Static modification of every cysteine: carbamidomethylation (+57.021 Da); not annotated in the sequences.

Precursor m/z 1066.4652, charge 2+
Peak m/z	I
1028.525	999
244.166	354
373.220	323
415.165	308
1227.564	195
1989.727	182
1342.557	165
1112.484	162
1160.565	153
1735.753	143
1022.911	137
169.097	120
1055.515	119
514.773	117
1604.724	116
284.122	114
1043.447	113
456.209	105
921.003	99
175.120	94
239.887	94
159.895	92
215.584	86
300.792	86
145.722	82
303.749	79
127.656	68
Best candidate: IDPAMDFDGDDDNGPALPTR
Chance of being right: 90%
Modifications: none
Calculated mass: 2130.9164 Da
Share of listed intensity explained: 16%
Bond coverage: 4 of 19
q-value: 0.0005
Precursor neutral mass: 2130.916 Da
Order not fixed by the main ion series: I1-D8, G9-D10, D11-L17, P18-T19
Matched peaks: 175.120 y1; 373.220 y3; 1055.515 y10; 1227.564 y12

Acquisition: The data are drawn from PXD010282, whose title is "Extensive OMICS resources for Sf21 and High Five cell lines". The study covers Spodoptera frugiperda and Trichoplusia ni. Experimental condition: strain: High Five; material: cells; extract: tryptic peptides, high pH reversed-phase prefractionated; method: MaxQuant Andromeda peak list, HCD FTMS. Cleaved with trypsin. Multiply charged fragments may be listed at their singly charged m/z, since the data were charge-deconvoluted.